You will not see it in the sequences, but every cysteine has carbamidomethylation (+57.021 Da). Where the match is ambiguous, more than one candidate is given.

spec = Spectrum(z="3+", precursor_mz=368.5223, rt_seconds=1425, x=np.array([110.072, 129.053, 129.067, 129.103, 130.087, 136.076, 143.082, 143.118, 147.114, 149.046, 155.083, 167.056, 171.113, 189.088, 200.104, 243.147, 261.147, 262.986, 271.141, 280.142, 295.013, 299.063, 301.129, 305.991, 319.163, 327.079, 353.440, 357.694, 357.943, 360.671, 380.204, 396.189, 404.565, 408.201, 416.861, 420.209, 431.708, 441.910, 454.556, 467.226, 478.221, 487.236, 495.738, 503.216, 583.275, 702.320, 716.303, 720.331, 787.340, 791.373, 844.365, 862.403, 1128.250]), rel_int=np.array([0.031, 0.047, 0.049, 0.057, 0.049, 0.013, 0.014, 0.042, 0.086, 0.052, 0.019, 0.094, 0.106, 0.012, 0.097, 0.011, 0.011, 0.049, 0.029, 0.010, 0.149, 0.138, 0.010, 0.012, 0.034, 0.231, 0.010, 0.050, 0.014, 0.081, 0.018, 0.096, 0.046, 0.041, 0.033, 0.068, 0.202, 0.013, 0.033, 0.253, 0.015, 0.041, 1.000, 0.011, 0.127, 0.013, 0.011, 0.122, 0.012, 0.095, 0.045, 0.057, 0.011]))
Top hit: LGAAAHYTGDK
Confidence: 99%
Runners-up: none found
Calculated mass: 1102.5407 Da; Error: +3.9 ppm; Share of listed intensity explained: 69%; Protein match: Clathrin interactor 1 (CLINT1, Q14677); Position in protein: 287-297; Species: Homo sapiens; Measured neutral mass: 1102.545 Da; Residues the ladder does not order: G9-D10
Fragment assignments:
m/z 147.114: y1+
m/z 319.163: y3+
m/z 420.209: y4+
m/z 583.275: y5+
m/z 720.331: y6+
m/z 360.671: y6++
m/z 791.373: y7+
m/z 396.189: y7++
m/z 862.403: y8+
m/z 431.708: y8++
m/z 467.226: y9++
m/z 495.738: y10++
m/z 171.113: b2+
m/z 261.147: b6++
m/z 129.103: y1-H2O+
m/z 130.087: y1-NH3+
m/z 702.320: y6-H2O+
m/z 143.118: a2+
m/z 129.067: int GA
m/z 143.082: int AA
m/z 200.104: int GAA
m/z 271.141: int GAAA
m/z 280.142: int AAH
m/z 301.129: int HY
m/z 110.072: H immonium
m/z 136.076: Y immonium

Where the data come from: Source species: Homo sapiens. Fragmentation mode: HCD.